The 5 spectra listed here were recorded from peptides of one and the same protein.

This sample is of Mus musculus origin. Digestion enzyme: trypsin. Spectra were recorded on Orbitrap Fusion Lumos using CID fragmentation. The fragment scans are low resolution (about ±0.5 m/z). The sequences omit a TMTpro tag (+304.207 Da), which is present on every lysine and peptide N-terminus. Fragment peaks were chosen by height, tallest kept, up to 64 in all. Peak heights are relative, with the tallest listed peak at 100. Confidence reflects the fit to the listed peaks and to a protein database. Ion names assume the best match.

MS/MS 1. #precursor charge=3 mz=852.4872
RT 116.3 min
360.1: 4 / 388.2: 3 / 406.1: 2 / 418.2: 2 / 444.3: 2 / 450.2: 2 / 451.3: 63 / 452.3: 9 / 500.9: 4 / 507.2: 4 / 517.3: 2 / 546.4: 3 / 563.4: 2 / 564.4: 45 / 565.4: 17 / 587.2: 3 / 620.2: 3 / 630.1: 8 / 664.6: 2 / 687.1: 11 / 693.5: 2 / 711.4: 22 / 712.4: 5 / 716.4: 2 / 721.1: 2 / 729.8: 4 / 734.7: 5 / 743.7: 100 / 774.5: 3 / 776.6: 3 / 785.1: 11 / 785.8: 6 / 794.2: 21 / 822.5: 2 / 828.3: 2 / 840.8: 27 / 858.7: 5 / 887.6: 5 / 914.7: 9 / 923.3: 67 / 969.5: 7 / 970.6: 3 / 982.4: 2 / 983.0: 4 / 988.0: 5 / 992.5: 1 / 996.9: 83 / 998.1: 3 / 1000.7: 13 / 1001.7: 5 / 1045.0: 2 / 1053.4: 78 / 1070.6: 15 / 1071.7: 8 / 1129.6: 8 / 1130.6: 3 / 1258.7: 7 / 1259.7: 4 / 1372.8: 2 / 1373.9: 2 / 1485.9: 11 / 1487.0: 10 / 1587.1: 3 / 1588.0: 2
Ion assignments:
| m/z | ion |
|---|---|
| 451.3 | y1 |
| 564.4 | y2 |
| 711.4 | y3 |
| 969.5 | y5 |
| 1070.6 | y6 |
| 418.2 | b1 |
| 517.3 | b2 |
| 774.5 | b4 |
| 887.6 | b5 |
| 1000.7 | b6 |
| 1129.6 | b7 |
| 1258.7 | b8 |
| 1372.8 | b9 |
| 687.1 | b9(2+) |
| 1485.9 | b10 |
| 743.7 | b10(2+) |
| 794.2 | b11(2+) |
| 923.3 | b13(2+) |
| 996.9 | b14(2+) |
| 1053.4 | b15(2+) |
| 546.4 | y2-H2O |
| 693.5 | y3-H2O |
| 822.5 | y4-H2O |
| 785.1 | b11-H2O(2+) |
| 452.3 | y1 iso1 |
| 565.4 | y2 iso1 |
| 712.4 | y3 iso1 |
| 970.6 | y5 iso1 |
| 1001.7 | b6 iso1 |
| 1071.7 | y6 iso1 |
| 1130.6 | b7 iso1 |
| 1259.7 | b8 iso1 |
| 1487.0 | b10 iso1 |
Hits:
1. IVEQLLEENITEEFLK 0.99

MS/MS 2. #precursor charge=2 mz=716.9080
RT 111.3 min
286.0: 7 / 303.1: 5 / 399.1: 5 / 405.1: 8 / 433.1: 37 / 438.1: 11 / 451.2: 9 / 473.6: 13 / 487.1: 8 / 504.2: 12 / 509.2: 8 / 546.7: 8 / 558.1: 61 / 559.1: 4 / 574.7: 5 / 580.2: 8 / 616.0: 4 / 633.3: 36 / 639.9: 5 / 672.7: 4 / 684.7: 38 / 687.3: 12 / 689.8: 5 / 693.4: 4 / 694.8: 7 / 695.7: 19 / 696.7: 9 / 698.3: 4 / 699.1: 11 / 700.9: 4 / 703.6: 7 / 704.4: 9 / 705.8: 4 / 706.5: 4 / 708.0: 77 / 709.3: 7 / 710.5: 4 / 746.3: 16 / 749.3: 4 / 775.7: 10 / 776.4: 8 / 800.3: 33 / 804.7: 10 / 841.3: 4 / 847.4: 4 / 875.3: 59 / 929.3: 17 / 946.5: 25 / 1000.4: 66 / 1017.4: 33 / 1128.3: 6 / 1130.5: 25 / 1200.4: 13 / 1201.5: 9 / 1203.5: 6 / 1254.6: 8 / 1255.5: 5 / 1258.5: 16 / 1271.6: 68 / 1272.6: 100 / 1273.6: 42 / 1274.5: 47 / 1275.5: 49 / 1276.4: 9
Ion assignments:
| m/z | ion |
|---|---|
| 303.1 | y2 |
| 558.1 | y5 |
| 687.3 | y6 |
| 800.3 | y7 |
| 1000.4 | y9 |
| 433.1 | b1 |
| 504.2 | b2 |
| 633.3 | b3 |
| 746.3 | b4 |
| 875.3 | b5 |
| 946.5 | b6 |
| 1017.4 | b7 |
| 1130.5 | b8 |
| 1258.5 | b9 |
| 286.0 | y2-NH3 |
| 399.1 | y3-NH3 |
| 405.1 | a1 |
| 847.4 | a5 |
| 929.3 | y8 or b6-NH3 |
| 708.0 | prec-H2O(2+) |
| 559.1 | y5 iso1 |
Hits:
1. QAELEAAIQR 0.99

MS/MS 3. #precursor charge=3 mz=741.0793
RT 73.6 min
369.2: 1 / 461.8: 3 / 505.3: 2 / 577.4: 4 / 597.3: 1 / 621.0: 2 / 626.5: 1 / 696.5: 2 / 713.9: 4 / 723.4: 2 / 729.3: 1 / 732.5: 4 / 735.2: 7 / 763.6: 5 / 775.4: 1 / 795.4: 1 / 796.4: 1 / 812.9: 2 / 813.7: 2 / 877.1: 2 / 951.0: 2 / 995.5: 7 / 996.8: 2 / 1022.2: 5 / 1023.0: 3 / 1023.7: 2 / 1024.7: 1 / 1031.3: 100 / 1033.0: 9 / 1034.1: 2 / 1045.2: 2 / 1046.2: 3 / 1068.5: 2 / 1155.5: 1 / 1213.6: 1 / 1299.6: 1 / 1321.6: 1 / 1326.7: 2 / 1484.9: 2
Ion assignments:
| m/z | ion |
|---|---|
| 696.5 | y5 |
| 1484.9 | y14 |
| 461.8 | b3(2+) |
| 505.3 | b4(2+) |
| 577.4 | b6(2+) |
| 713.9 | b9(2+) |
| 763.6 | b10(2+) |
| 812.9 | b11(2+) |
| 877.1 | b12(2+) |
| 735.2 | prec-H2O(3+) |
Hits:
1. KGQSGSSGEVVQFFR 0.99

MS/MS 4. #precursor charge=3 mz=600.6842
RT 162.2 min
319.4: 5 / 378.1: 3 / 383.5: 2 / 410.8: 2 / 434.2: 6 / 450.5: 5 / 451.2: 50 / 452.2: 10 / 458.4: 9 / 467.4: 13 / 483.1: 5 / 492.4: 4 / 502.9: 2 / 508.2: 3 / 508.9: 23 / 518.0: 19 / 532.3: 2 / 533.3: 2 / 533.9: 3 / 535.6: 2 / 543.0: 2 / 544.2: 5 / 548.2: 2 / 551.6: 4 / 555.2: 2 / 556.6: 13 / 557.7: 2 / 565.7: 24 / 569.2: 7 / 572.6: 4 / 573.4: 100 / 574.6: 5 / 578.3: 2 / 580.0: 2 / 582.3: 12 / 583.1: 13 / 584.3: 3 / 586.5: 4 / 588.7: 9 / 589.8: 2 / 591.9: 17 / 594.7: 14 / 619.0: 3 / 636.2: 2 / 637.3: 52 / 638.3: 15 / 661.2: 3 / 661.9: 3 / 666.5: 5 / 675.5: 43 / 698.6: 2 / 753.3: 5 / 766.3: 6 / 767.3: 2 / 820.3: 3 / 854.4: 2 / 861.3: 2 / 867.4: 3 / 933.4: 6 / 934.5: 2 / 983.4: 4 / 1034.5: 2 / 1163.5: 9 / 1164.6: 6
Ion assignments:
| m/z | ion |
|---|---|
| 451.2 | y1 |
| 637.3 | y2 |
| 766.3 | y3 |
| 867.4 | y4 |
| 820.3 | b5 |
| 410.8 | b5(2+) |
| 933.4 | b6 |
| 467.4 | b6(2+) |
| 1034.5 | b7 |
| 518.0 | b7(2+) |
| 1163.5 | b8 |
| 582.3 | b8(2+) |
| 675.5 | b9(2+) |
| 458.4 | b6-H2O(2+) |
| 508.9 | b7-H2O(2+) |
| 573.4 | b8-H2O(2+) |
| 594.7 | prec-H2O(3+) |
| 452.2 | y1 iso1 |
| 638.3 | y2 iso1 |
| 767.3 | y3 iso1 |
| 934.5 | b6 iso1 |
| 1164.6 | b8 iso1 |
Hits:
1. VLSDTLTEWK 0.99

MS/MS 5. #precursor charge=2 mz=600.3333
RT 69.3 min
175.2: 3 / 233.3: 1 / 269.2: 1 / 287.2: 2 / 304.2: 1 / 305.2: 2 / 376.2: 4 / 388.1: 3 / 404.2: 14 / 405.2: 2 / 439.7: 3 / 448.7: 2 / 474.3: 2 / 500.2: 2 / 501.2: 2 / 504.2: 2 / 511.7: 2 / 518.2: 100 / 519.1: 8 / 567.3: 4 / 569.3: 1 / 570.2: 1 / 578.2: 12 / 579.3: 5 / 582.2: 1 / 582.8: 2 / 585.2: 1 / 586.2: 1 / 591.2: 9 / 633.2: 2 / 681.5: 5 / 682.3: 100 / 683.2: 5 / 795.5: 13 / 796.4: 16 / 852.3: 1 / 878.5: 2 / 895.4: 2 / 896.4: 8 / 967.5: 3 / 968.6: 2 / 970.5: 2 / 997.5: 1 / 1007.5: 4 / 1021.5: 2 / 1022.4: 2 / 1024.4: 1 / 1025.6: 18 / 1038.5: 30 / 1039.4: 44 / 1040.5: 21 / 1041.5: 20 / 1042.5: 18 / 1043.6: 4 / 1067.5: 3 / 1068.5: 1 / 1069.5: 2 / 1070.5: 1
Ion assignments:
| m/z | ion |
|---|---|
| 175.2 | y1 |
| 518.2 | y4 |
| 633.2 | y5 |
| 796.4 | y6 |
| 404.2 | b1 |
| 567.3 | b2 |
| 682.3 | b3 |
| 795.5 | b4 |
| 896.4 | b5 |
| 1025.6 | b6 |
| 388.1 | y3-NH3 |
| 878.5 | b5-H2O |
| 1007.5 | b6-H2O |
| 376.2 | a1 |
| 591.2 | prec-H2O(2+) |
| 519.1 | y4 iso1 |
| 683.2 | b3 iso1 |
Hits:
1. VYDITER 0.99

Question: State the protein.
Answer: Putative RNA polymerase II subunit B1 CTD phosphatase Rpap2 (Rpap2, Q8VC34).

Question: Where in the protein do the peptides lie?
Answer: QAELEAAIQR (41-50), IVEQLLEENITEEFLK (61-76), VYDITER (126-132), KGQSGSSGEVVQFFR (172-186), VLSDTLTEWK (369-378).

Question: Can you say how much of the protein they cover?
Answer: Sequence coverage is 9% (58 of 614 residues).